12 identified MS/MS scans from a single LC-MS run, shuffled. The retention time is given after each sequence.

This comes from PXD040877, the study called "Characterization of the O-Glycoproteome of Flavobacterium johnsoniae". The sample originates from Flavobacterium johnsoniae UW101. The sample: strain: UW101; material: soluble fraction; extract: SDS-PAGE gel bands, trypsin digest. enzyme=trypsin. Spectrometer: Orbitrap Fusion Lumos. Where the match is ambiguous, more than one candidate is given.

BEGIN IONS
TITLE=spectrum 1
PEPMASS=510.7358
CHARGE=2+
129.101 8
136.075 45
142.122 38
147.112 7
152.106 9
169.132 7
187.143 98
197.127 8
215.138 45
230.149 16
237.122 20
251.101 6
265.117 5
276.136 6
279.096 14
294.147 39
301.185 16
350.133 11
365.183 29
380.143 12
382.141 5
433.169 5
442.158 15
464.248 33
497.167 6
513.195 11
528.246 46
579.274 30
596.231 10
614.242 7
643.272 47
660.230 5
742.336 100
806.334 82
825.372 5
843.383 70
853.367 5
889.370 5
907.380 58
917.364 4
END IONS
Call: ITYDYAM[Oxidation]K (confident)
Peak assignments: y1-18 129.101 | immonium Y 136.075 | y1 147.112 | a2 187.143 | b2-18 197.127 | b2 215.138 | y2-64 230.149 | int(TY-28) 237.122 | int(YD-28) 251.101 | int(TY) 265.117 | y2-18 276.136 | int(YD) 279.096 | y2 294.147 | y3-64 301.185 | int(DYA) 350.133 | y3 365.183 | int(TYD) 380.143 | int(YAM[Oxidation]) 382.141 | int(YDY) 442.158 | y4-64 464.248 | int(DYAM[Oxidation]) 497.167 | int(YDYA) 513.195 | y4 528.246 | y5-64 579.274 | y5 643.272 | y6-64 742.336 | y6 806.334 | y7-64 843.383 | y7-18 889.370 | y7 907.380
RT (min): 24.2

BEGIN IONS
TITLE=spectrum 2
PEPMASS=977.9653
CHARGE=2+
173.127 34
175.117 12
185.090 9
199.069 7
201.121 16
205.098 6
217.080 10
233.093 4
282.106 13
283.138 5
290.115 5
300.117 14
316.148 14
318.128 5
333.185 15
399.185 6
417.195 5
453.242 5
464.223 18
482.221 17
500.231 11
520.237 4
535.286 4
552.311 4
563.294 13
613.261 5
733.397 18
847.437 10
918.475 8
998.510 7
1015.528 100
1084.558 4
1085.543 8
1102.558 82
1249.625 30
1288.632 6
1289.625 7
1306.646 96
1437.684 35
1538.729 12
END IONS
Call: SIDTTMGFSPANGLVMGTR (confident)
Peak assignments: a2 173.127 | y1 175.117 | int(SP) 185.090 | int(DT-18) 199.069 | b2 201.121 | int(TM-28) 205.098 | int(DT) 217.080 | int(TM) 233.093 | int(PAN) 283.138 | int(TMG) 290.115 | int(DTT-18) 300.117 | b3 316.148 | int(DTT) 318.128 | y3 333.185 | b4-18 399.185 | b4 417.195 | int(PANGL) 453.242 | y4 464.223 | b5-18 500.231 | int(PANGLV) 552.311 | y5 563.294 | y7 733.397 | y8 847.437 | y9 918.475 | y10 1015.528 | y11 1102.558 | y12 1249.625 | y13-18 1288.632 | y13-17 1289.625 | y13 1306.646 | y14 1437.684 | y15 1538.729
RT (min): 39.8

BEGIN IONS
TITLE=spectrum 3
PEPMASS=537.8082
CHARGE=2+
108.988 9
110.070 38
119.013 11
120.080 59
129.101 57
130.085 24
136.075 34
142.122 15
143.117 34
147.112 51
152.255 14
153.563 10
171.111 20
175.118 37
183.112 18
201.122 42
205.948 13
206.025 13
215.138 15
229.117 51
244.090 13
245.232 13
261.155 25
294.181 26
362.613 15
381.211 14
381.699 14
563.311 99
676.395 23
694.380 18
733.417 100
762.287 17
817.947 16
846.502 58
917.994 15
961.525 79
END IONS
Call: IDLGISSLTR (confident)
Peak assignments: int(LG-28) 143.117 | int(LG) 171.111 | y1 175.118 | a2 201.122 | int(LT) 215.138 | b2 229.117 | b4-18 381.211 | y5 563.311 | y6 676.395 | y7 733.417 | y8 846.502 | y9 961.525
RT (min): 36.5

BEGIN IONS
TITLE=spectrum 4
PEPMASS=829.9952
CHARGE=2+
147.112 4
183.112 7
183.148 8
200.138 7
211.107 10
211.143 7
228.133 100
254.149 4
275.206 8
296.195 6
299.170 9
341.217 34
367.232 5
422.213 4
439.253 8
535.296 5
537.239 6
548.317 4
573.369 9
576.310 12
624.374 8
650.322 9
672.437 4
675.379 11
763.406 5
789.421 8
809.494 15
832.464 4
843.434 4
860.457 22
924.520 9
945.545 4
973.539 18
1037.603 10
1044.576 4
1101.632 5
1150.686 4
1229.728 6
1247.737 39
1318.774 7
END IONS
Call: LNLAPLLDHVNAIKK (confident)
Peak assignments: y1 147.112 | int(PL-28) 183.148 | a2 200.138 | b2-17 211.107 | int(PL) 211.143 | b2 228.133 | y2 275.206 | int(NLA) 299.170 | b3 341.217 | int(HVNA) 422.213 | int(PLLD) 439.253 | y5 573.369 | int(PLLDH) 576.310 | y11^2 624.374 | y6 672.437 | int(PLLDHV) 675.379 | y7 809.494 | y8 924.520 | y9 1037.603 | y10 1150.686 | y11-18 1229.728 | y11 1247.737 | y12 1318.774
RT (min): 34.3

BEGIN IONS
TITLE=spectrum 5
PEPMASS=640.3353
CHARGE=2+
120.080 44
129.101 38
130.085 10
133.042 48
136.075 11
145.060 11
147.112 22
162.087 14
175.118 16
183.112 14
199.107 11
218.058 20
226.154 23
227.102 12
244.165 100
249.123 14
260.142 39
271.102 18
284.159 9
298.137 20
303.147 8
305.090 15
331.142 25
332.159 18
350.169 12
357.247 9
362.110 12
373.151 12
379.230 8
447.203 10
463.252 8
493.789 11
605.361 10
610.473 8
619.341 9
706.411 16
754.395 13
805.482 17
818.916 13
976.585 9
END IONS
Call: SGC[Carbamidomethyl]GLVTTFIPK (confident)
Peak assignments: immonium F 120.080 | y1-18 129.101 | y1-17 130.085 | immonium C(cam) 133.042 | b2 145.060 | y1 147.112 | y2-18 226.154 | y2 244.165 | b3 305.090 | int(C[Carbamidomethyl]GL) 331.142 | int(TTF-18) 332.159 | int(TTF) 350.169 | y3 357.247 | b4 362.110 | int(TTFI) 463.252 | y5 605.361 | y6 706.411 | y7 805.482
RT (min): 35.7

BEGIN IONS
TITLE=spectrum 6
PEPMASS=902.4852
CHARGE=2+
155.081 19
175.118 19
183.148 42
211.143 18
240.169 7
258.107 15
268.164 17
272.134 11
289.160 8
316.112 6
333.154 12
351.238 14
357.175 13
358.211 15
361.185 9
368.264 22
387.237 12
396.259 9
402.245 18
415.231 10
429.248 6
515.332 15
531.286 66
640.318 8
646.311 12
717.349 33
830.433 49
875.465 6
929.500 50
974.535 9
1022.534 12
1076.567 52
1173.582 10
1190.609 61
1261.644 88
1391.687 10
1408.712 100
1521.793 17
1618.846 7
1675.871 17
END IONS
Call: KGPIFANFVLADEINR (confident)
Peak assignments: int(GP) 155.081 | y1 175.118 | int(PI-28) 183.148 | int(PI) 211.143 | int(GPI) 268.164 | y2-17 272.134 | y2 289.160 | int(ADE) 316.112 | int(FAN) 333.154 | int(EIN) 357.175 | int(PIF) 358.211 | int(NFV) 361.185 | a4 368.264 | b4 396.259 | y3 402.245 | int(GPIF) 415.231 | int(PIFA) 429.248 | y4 531.286 | y5 646.311 | y6 717.349 | y7 830.433 | b8 875.465 | y8 929.500 | b9 974.535 | y9 1076.567 | y10-17 1173.582 | y10 1190.609 | y11 1261.644 | y12-17 1391.687 | y12 1408.712 | y13 1521.793 | y14 1618.846 | y15 1675.871
RT (min): 37.9

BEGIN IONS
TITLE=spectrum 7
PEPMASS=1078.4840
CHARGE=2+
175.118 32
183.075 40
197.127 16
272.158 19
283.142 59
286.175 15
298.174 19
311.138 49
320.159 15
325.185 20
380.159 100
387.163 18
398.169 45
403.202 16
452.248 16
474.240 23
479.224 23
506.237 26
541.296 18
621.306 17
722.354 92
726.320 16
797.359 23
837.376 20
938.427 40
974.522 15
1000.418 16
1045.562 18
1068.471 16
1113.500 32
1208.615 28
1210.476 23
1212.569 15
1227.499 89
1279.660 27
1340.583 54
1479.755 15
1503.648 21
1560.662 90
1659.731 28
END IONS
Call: FYSVVGYIC[Carbamidomethyl]ETDTFANNR (confident)
Peak assignments: y1 175.118 | a2 283.142 | int(SVV) 286.175 | b2 311.138 | int(VGY) 320.159 | b3-18 380.159 | b3 398.169 | y3 403.202 | y4 474.240 | b4-18 479.224 | y5 621.306 | y6 722.354 | y7 837.376 | y8 938.427 | y10-17 1210.476 | y10 1227.499 | y11 1340.583 | y12 1503.648 | y13 1560.662 | y14 1659.731
RT (min): 40.5

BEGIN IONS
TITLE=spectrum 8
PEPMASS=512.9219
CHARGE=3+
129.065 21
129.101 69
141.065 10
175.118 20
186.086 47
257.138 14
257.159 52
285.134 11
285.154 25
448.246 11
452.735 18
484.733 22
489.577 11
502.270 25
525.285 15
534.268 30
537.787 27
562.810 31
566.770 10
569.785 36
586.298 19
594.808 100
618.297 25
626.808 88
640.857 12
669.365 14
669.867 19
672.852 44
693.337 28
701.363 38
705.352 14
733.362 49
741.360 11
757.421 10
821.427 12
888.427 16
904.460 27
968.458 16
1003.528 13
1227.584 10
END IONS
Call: AGGVNAVM[Oxidation]KEM[Oxidation]NKR (confident)
Peak assignments: b2 129.065 | y1 175.118 | b3 186.086 | a4 257.159 | b4 285.154 | y7-64^2 452.735 | y7^2 484.733 | y8-64^2 502.270 | y8^2 534.268 | y9-64^2 537.787 | y9^2 569.785 | y10-64^2 594.808 | y10-17^2 618.297 | y10^2 626.808 | y5 693.337 | y13-64^2 701.363 | y13^2 733.362 | y6 821.427 | y7-64 904.460 | y7 968.458 | y8-64 1003.528
RT (min): 17.5

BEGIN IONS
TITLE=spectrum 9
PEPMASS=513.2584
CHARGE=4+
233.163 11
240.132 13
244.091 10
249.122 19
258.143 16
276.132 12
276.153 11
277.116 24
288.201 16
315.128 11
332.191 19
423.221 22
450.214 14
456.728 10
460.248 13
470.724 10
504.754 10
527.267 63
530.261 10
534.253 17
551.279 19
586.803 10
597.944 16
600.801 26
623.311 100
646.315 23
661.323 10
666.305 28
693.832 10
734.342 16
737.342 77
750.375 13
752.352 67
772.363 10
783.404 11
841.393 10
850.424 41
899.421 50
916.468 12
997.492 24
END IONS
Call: IKQHSHNAHFLADQFEK (confident)
Peak assignments: int(DQ) 244.091 | int(FE-28) 249.122 | y2-18 258.143 | y2 276.153 | int(FE) 277.116 | int(ADQ) 315.128 | y3 423.221 | b9^2 527.267 | y4-17 534.253 | y4 551.279 | b10^2 600.801 | y16^3 646.315 | y5 666.305 | y6 737.342 | b13^2 750.375 | y13^2 772.363 | y7 850.424 | b8 916.468 | y8 997.492
Probably co-isolated: GAFEYQGQK, 2+, precursor 514.24. Ions: b3 276.132 | y3 332.191 | y4 460.248 | y5 623.311 | y6 752.352 | y7 899.421
RT (min): 23.0

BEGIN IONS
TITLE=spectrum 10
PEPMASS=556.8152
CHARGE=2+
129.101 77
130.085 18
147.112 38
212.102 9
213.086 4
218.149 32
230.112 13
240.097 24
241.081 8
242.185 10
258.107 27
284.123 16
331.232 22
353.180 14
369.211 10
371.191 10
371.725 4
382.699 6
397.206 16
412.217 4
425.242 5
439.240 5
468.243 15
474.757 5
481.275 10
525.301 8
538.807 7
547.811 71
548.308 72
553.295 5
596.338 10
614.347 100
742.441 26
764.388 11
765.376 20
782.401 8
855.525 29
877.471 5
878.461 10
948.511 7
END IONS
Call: QEIKPADIAK (confident)
Peak assignments: y1-18 129.101 | y1-17 130.085 | y1 147.112 | y2 218.149 | a2 230.112 | b2-18 240.097 | b2-17 241.081 | int(IK) 242.185 | b2 258.107 | int(PAD) 284.123 | y3 331.232 | b3-18 353.180 | b3 371.191 | y7^2 371.725 | b7-18^2 382.699 | int(PADI) 397.206 | int(KPAD) 412.217 | b8-18^2 439.240 | int(PADIA) 468.243 | b9-18^2 474.757 | b4-18 481.275 | p-18^2 547.811 | p-17^2 548.308 | b5 596.338 | y6 614.347 | y7 742.441 | b7-18 764.388 | b7-17 765.376 | b7 782.401 | y8 855.525 | b8-18 877.471 | b8-17 878.461 | b9-18 948.511
RT (min): 22.5

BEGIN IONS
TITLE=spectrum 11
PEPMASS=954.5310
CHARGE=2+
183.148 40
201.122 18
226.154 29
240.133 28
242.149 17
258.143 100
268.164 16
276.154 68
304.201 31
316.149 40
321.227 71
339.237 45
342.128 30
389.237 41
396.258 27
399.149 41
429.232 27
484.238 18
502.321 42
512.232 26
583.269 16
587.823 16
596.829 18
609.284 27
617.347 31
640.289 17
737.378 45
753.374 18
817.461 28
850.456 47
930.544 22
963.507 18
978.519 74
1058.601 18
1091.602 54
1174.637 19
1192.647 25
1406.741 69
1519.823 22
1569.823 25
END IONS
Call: KPIGPEDIQLTVDLIEK (confident)
Peak assignments: int(TV) 201.122 | b2 226.154 | int(IQ) 242.149 | y2-18 258.143 | int(PIG) 268.164 | y2 276.154 | int(TVD) 316.149 | b3-18 321.227 | b3 339.237 | int(PED) 342.128 | y3 389.237 | b4 396.258 | int(GPED) 399.149 | int(LTVD) 429.232 | y4 502.321 | int(PEDIQ) 583.269 | b11-18^2 587.823 | b11^2 596.829 | int(PIGPED) 609.284 | y5 617.347 | b7 737.378 | y7 817.461 | b8 850.456 | y8 930.544 | b9 978.519 | y9 1058.601 | b10 1091.602 | b11-18 1174.637 | b11 1192.647 | b13 1406.741 | b14 1519.823 | y14 1569.823
RT (min): 39.5

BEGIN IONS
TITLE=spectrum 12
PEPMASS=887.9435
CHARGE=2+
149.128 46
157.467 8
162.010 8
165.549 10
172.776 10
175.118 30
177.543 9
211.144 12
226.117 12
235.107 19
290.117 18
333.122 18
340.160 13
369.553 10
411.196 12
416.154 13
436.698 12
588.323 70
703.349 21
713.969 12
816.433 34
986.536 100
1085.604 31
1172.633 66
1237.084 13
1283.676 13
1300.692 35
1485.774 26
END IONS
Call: AAM[Oxidation]GQQSVGIIDNWLR (confident)
Peak assignments: y1 175.118 | b3-64 226.117 | b3 290.117 | int(M[Oxidation]GQ) 333.122 | b5-64 411.196 | int(DNW) 416.154 | y4 588.323 | y5 703.349 | y6 816.433 | y8 986.536 | y9 1085.604 | y10 1172.633 | y11-17 1283.676 | y11 1300.692 | y13 1485.774
RT (min): 39.1